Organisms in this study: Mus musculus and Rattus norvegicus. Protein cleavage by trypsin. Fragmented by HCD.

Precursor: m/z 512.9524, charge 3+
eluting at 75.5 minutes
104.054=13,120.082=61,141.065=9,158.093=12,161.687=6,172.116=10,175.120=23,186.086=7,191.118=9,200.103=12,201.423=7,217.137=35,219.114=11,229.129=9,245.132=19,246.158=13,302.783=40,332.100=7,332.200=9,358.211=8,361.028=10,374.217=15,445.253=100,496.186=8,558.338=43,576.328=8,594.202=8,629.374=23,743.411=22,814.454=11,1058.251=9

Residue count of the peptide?
14 residues in total.

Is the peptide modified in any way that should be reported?
Nope.

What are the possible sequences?
1. MLLFAFANALAQAR (99%)

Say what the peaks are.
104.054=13 immonium M,120.082=61 immonium F,141.065=9 ?,158.093=12 y1-NH3+,161.687=6 ?,172.116=10 ?,175.120=23 y1+,186.086=7 internal-AN,191.118=9 internal-FA-CO,200.103=12 internal-AQ,201.423=7 ?,217.137=35 a2+,219.114=11 internal-FA,229.129=9 y2-NH3+,245.132=19 b2+,246.158=13 y2+,302.783=40 ?,332.100=7 ?,332.200=9 internal-LFA,358.211=8 ?,361.028=10 ?,374.217=15 y3+,445.253=100 y4+,496.186=8 ?,558.338=43 y5+,576.328=8 b5+,594.202=8 ?,629.374=23 y6+,743.411=22 y7+,814.454=11 y8+,1058.251=9 ?

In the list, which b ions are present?
b2 and b5.

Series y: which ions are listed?
y1, y2, y3, y4, y5, y6, y7 and y8.

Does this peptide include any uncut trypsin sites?
Count: 0.